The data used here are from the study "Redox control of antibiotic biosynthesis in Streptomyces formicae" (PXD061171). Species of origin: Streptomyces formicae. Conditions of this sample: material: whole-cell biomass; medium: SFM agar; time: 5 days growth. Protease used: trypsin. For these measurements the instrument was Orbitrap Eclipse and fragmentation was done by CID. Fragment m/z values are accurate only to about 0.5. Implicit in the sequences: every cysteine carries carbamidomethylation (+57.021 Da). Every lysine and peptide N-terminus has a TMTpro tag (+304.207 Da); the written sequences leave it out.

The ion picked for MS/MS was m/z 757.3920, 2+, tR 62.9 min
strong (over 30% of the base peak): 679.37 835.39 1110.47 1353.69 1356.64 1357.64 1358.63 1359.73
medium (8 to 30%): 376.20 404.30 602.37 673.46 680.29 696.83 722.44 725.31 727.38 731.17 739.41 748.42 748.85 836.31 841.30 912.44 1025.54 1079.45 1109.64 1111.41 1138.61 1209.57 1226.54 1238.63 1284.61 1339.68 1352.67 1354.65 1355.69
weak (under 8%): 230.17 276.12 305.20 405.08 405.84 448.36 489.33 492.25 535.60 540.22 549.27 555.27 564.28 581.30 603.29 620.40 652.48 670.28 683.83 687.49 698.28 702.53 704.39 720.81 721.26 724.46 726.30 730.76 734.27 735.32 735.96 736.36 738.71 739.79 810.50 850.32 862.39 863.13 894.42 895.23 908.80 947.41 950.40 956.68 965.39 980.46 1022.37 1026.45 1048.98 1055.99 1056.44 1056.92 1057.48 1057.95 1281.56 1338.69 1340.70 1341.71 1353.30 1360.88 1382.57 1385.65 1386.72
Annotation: 376.20 [a1], 404.30 [b1], 492.25 [y4], 549.27 [y5], 564.28 [b2], 602.37 [y6-H2O], 620.40 [y6], 679.37 [b3], 680.29 [b3 iso1], 704.39 [y7-NH3], 748.42 [parent-H2O++], 835.39 [y9], 836.31 [y9 iso1], 894.42 [b6], 895.23 [b6 iso1], 947.41 [b7-H2O], 950.40 [y10], 965.39 [b7], 1079.45 [b9], 1110.47 [y11], 1111.41 [y11 iso1], 1226.54 [b10], 1339.68 [b11], 1340.70 [b11 iso1]
Putative peptide: VCDGGTAGGFLR, very high, 99%
Mods: only the fixed ones | Intensity explained: 36% | Taxon: Streptomyces formicae | Measured neutral mass: 1512.769 Da